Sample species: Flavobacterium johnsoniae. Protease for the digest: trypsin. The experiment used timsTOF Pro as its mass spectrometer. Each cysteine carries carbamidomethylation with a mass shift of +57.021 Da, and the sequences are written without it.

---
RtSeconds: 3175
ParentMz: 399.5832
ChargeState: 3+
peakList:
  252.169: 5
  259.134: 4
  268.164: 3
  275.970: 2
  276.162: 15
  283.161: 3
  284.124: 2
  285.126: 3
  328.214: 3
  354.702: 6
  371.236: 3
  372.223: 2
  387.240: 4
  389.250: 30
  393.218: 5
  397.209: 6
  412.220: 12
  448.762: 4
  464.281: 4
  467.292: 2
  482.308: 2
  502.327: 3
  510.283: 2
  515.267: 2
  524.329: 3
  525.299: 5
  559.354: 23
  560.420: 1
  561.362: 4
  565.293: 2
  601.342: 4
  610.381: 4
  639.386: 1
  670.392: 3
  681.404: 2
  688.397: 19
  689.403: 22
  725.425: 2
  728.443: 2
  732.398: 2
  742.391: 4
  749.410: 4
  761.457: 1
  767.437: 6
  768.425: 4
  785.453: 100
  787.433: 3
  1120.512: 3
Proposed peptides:
- GILKPEGLLTR: very high
Modifications: none | Formula: C54H97N15O15 | Mass error: -0.9 ppm | Bond coverage: 6 of 10 | Protein: Small ribosomal subunit protein uS9 (rpsI, A0A1M6R974) | Protein's organism: Flavobacterium johnsoniae | Precursor neutral mass: 1195.728 Da
Matched peaks: 276.16 [y(2)], 284.12 [int. PEG], 371.24 [y(3)-H2O], 372.22 [y(3)-NH3], 389.25 [y(3)], 397.21 [int. PEGL], 412.22 [int. KPEG], 448.76 [y(8)-NH3++], 502.33 [y(4)], 559.35 [y(5)], 561.36 [y(10)-H2O++], 670.39 [y(6)-H2O], 688.40 [y(6)], 767.44 [y(7)-H2O], 768.43 [y(7)-NH3], 785.45 [y(7)]